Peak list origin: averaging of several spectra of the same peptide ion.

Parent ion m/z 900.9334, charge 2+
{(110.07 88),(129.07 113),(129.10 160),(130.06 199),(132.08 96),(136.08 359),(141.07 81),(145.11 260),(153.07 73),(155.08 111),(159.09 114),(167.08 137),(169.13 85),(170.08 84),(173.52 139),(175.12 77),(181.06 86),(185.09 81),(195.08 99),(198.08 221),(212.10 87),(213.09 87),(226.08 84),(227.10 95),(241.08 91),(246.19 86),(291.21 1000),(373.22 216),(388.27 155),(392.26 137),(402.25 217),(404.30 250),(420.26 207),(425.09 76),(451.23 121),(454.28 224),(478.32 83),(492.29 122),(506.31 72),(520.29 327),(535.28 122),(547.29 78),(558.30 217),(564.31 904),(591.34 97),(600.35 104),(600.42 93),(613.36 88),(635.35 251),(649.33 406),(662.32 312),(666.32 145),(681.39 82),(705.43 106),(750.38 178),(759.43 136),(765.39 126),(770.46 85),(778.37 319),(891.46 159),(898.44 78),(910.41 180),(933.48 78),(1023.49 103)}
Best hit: (+144.10)-VEFEELC(+57.02)ADLFER (confidence 0.99)
Modifications: an iTRAQ 4-plex tag on the N-terminus and carbamidomethylation on C7; Theoretical neutral mass: 1799.8522 Da; Intensity explained: 32%; Order not fixed by the main ion series: V1-E2, A8-D9, F11-E12
Ion assignments: 175.12 (y1), 451.23 (y3), 564.31 (y4), 750.38 (y6), 910.41 (y7), 1023.49 (y8), 373.22 (b2), 520.29 (b3), 649.33 (b4), 778.37 (b5), 891.46 (b6), 547.29 (y4-NH3), 492.29 (a3), 145.11 (cleaved tag)

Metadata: Taxon: Plasmodium falciparum. Fragmentation technique: HCD.